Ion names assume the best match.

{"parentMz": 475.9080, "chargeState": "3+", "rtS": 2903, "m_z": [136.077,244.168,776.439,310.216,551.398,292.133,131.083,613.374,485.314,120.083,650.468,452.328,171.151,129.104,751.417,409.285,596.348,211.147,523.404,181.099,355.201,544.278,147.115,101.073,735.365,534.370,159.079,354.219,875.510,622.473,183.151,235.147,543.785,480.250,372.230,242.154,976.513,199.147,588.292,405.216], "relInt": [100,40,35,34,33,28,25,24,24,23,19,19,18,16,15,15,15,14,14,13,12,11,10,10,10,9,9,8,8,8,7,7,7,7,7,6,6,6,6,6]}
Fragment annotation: 136.08 immonium Y, 131.08 a2, 120.08 immonium F, 544.28 y8-NH3^2+, 735.37 y5, 159.08 b2, 543.79 y8-H2O^2+, 480.25 y7-NH3^2+, 976.51 y7, 588.29 y4
Hits:
1. SAYQQIFHEFR | 90%
Explained intensity: 30% | Bond coverage: 4 of 10 | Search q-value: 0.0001

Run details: Cleaved with trypsin. These are HCD spectra acquired on Q Exactive HF-X.